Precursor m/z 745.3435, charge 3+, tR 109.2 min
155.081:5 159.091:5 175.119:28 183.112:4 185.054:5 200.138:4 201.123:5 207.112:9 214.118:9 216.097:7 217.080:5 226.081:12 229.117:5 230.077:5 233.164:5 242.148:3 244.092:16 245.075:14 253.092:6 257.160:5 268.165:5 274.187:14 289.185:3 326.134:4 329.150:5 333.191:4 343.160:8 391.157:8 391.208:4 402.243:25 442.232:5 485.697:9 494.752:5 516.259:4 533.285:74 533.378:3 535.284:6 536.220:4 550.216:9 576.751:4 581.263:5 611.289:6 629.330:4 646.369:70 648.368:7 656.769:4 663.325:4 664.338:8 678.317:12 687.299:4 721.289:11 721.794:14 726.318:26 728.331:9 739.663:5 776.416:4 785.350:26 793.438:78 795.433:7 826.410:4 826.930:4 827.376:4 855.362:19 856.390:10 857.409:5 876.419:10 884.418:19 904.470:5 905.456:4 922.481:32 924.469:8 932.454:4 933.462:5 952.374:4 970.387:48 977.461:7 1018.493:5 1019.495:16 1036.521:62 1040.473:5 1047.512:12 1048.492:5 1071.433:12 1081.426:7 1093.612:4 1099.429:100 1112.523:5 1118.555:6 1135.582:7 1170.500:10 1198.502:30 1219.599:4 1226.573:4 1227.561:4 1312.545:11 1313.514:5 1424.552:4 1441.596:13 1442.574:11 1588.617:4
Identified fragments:
1099.429 → b(9)
793.438 → y(6)
533.285 → y(4)
646.369 → y(5)
1036.521 → y(8)
970.387 → b(8)
922.481 → y(7)
1198.502 → b(10)
175.119 → y(1)
726.318 → b(6)
402.243 → y(3)
855.362 → b(7)
244.092 → internal NE
1019.495 → y(8)-17
274.187 → y(2)
245.075 → internal DE
721.794 → b(12)^2 iso1
1441.596 → b(12)
226.081 → internal NE-18
1071.433 → a(9)
1312.545 → b(11)
721.289 → b(12)^2
1170.500 → a(10)
485.697 → b(8)^2
550.216 → b(9)^2
214.118 → internal VN
207.112 → a(2)
391.157 → internal NEF
343.160 → internal EVN
216.097 → internal NE-28
1135.582 → y(9)
1081.426 → b(9)-18
611.289 → b(5)
1118.555 → y(9)-17
229.117 → internal EV
201.123 → internal EV-28
739.663 → prec-17^3
217.080 → internal DE-28
257.160 → y(2)-17
904.470 → y(7)-18
516.259 → y(4)-17
776.416 → y(6)-17
391.208 → b(3)
656.769 → b(11)^2
1424.552 → b(12)-17
905.456 → y(7)-17
952.374 → b(8)-18
Proposed peptide: SFRGYDEDEVNEFLMQVR 0.99
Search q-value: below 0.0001; Protein match: Cell-division initiation protein (BATR1942_05505, A0ABN3Z7L6); Residues: 16-33; Species: Bacillus atrophaeus; Order not fixed by the main ion series: S1-R3, G4-Y5

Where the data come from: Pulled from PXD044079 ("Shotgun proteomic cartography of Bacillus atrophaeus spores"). Species of origin: Bacillus atrophaeus ATCC 9372. Recorded for this sample: strain: ATCC 9372; material: spores; extract: SDS-PAGE single band, trypsin digest. Digest: trypsin. Instrument: Q Exactive HF.